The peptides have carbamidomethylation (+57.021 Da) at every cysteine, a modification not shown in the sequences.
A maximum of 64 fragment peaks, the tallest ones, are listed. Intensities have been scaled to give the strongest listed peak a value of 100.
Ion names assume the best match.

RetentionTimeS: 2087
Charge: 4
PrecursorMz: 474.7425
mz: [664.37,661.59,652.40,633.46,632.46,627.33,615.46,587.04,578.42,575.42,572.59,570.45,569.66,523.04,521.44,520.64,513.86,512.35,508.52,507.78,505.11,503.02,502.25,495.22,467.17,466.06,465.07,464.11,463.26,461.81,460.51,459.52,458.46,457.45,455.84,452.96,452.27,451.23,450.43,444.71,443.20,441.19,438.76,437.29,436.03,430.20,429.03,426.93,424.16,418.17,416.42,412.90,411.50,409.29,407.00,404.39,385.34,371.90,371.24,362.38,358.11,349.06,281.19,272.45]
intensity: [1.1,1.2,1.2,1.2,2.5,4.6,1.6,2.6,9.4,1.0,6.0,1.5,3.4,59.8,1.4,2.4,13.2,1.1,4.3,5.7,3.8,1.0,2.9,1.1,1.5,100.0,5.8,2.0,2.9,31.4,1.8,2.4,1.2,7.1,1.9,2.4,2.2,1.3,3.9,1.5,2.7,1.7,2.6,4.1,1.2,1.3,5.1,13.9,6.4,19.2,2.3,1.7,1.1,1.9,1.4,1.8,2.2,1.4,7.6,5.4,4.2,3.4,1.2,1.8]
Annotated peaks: y_6+ (632.46); y_10++ (523.04); b_3+ (358.11); b_6+ (627.33); b_8++ (426.93); y_15+++ or y_10-H2O++ (513.86); y_17+++ or y_11-NH3++ (578.42); y_6+ 13C (633.46)
ID: YGHPDGPQSTSHGIALPR(+6.02) - 0.98
PTMs: a heavy SILAC label on R18
Elemental formula: C76[13C]6H124N26O26
Mass error: +1.5 ppm
Explained intensity: 27%
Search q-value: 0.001
Source protein: Protein translocation protein SEC63 (SEC63, P14906)
Protein's organism: Saccharomyces cerevisiae

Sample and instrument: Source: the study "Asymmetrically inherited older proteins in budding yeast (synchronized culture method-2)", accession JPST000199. The sample derives from Saccharomyces cerevisiae. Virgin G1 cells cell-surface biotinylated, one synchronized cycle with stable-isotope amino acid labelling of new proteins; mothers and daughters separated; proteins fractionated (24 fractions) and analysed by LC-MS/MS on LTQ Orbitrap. Recorded for this sample: run type: fraction series; material: mother cells; time: one synchronized cell cycle from virgin G1 cells; fraction: 16. Proteolytic enzyme: trypsin. Spectra were acquired on LTQ Orbitrap. MS2 resolution: low (0.5 m/z tolerance).